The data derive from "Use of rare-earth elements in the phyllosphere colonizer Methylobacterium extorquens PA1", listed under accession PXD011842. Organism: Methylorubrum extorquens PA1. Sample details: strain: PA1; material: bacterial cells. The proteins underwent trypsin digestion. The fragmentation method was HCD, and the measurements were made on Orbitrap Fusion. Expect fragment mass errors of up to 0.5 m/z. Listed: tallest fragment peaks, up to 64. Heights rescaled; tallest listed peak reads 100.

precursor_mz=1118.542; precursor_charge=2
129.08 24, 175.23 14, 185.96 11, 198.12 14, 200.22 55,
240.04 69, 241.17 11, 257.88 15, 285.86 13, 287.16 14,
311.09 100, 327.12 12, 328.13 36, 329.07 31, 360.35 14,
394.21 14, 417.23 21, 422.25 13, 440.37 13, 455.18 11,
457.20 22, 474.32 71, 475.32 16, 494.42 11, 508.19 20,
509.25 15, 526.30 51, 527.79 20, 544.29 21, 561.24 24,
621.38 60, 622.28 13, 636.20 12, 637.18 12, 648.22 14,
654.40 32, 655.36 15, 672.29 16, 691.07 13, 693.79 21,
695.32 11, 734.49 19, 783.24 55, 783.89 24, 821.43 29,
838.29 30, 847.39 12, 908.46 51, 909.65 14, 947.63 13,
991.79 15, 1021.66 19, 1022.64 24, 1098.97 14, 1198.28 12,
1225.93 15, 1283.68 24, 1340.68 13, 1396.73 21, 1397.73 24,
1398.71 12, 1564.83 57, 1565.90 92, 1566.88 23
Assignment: EQAQSQPAGGGGFLSSIFGGGQR
Confidence: 99%
Alternatives: nothing close
Intensity explained: 52%
Cleavages seen: 12 of 22
Peak identities: 175.23 [y1]; 240.04 [b2-H2O]; 311.09 [b3-H2O]; 360.35 [y3]; 417.23 [y4]; 457.20 [b4]; 474.32 [y5]; 475.32 [y5 iso1]; 526.30 [b5-H2O]; 544.29 [b5]; 621.38 [y6]; 622.28 [y6 iso1]; 654.40 [b6-H2O]; 672.29 [b6]; 734.49 [y7 or y16++]; 783.24 [y17++]; 821.43 [y8]; 847.39 [y18++]; 908.46 [y9]; 909.65 [y9 iso1]; 1021.66 [y10]; 1396.73 [y15]; 1397.73 [b15-H2O]; 1398.71 [b15-H2O iso1]; 1564.83 [y17]